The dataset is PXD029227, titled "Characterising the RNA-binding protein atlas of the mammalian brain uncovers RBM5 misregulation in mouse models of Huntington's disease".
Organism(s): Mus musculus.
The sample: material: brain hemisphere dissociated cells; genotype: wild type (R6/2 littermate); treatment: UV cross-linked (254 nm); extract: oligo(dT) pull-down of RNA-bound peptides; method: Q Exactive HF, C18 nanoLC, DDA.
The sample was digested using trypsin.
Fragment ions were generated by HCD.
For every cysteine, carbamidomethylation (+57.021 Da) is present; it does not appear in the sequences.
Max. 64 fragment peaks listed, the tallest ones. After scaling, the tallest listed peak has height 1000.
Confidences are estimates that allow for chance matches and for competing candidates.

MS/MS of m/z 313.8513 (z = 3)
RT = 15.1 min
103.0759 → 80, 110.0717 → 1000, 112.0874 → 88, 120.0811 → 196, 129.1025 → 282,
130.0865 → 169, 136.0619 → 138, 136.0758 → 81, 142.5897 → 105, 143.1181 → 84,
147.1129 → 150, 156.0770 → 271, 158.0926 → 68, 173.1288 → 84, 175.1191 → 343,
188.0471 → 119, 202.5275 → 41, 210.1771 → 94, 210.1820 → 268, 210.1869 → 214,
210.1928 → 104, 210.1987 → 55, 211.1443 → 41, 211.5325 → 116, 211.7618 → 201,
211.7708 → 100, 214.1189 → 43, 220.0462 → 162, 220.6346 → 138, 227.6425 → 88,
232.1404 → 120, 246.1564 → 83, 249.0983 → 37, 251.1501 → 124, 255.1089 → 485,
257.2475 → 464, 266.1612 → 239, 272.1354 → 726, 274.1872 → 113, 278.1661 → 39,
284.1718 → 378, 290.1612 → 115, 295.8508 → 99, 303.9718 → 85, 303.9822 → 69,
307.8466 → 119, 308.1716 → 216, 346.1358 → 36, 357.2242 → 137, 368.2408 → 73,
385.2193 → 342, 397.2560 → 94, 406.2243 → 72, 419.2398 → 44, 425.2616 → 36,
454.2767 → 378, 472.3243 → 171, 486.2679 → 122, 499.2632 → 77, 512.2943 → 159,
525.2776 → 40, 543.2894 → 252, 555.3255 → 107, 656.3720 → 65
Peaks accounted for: imm. H (110.0717) | b2 (272.1354) | b2-NH3 (255.1089) | y2 (284.1718) | y4 (454.2767) | b3 (385.2193) | y1-H2O (129.1025) | b5 (543.2894) | y2-H2O (266.1612) | precursor-NH3 3+ (308.1716) | y1-NH3 (130.0865) | y1 (147.1129) | a3 (357.2242) | internal LH (251.1501) | b4 (486.2679) | precursor-H2O 3+ (307.8466) | y5 (555.3255) | y2 2+ (142.5897) | y3 (397.2560) | imm. R-NH3 (112.0874) | y4 2+ (227.6425) | b6 (656.3720) | b5-H2O (525.2776) | y5 2+ (278.1661)
Candidate: DRLTGLHK [0.99]
Mods: none
Mass error: +2.5 ppm
Cleavages seen: 6 of 7
Protein match: CUGBP Elav-like family member 6 (Celf6, Q7TN33)
Location: 80-87
Protein's organism: Mus musculus
Neutral mass: 938.532 Da
Stretches of unproven order: D1-R2